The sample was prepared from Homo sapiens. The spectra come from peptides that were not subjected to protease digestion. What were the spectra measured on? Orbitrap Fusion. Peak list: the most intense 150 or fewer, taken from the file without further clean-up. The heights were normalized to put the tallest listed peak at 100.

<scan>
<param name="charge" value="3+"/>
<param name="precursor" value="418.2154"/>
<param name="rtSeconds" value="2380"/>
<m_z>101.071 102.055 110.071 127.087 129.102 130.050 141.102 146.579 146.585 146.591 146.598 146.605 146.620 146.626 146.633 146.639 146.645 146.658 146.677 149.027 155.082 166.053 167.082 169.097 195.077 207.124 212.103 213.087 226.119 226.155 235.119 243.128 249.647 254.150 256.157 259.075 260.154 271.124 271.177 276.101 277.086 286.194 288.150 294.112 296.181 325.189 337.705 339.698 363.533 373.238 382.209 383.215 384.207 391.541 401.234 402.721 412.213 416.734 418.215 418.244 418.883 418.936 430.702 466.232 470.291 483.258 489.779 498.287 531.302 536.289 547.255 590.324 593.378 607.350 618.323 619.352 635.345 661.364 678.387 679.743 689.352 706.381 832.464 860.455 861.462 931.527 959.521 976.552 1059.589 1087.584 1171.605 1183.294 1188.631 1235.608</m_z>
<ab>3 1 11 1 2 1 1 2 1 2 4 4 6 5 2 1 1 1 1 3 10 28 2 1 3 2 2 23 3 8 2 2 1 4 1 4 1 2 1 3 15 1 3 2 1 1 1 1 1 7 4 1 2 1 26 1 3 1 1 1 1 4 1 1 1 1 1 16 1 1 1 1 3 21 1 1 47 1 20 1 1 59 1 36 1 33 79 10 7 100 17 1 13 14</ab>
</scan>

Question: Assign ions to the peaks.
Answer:
166.053 → y_1+
294.112 → y_2+
547.255 → y_5+
288.150 → b_2+
401.234 → b_3+
498.287 → b_4+
249.647 → b_4++
635.345 → b_5+
706.381 → b_6+
860.455 → b_8+
959.521 → b_9+
1087.584 → b_10+
102.055 → y_1-CH4SO+
276.101 → y_2-H2O+
277.086 → y_2-NH3+
483.258 → y_5-CH4SO+
271.124 → b_2-NH3+
384.207 → b_3-NH3+
618.323 → b_5-NH3+
689.352 → b_6-NH3+
260.154 → a_2+
373.238 → a_3+
470.291 → a_4+
607.350 → a_5+
678.387 → a_6+
832.464 → a_8+
931.527 → a_9+
1059.589 → a_10+
412.213 → prec-H2O+++
418.215 → prec+++
127.087 → PG-CO internal
141.102 → AP-CO internal
155.082 → PG internal
169.097 → AP internal
207.124 → PH-CO internal
226.119 → APG internal
235.119 → PH internal
254.150 → PGV internal
325.189 → APGV internal
382.209 → PGVQ internal
101.071 → Imm-Q
110.071 → Imm-H
383.215 → PGVQ internal M+1
861.462 → b_8+ M+1

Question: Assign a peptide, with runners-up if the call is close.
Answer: RMLPHAPGVQM(ox) (prob. 99%)

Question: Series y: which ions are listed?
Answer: y1, y2 and y5.

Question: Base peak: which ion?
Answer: What appears at m/z 1087.584 is b_10+, namely the first 10 residues (RMLPHAPGVQ), charge 1+.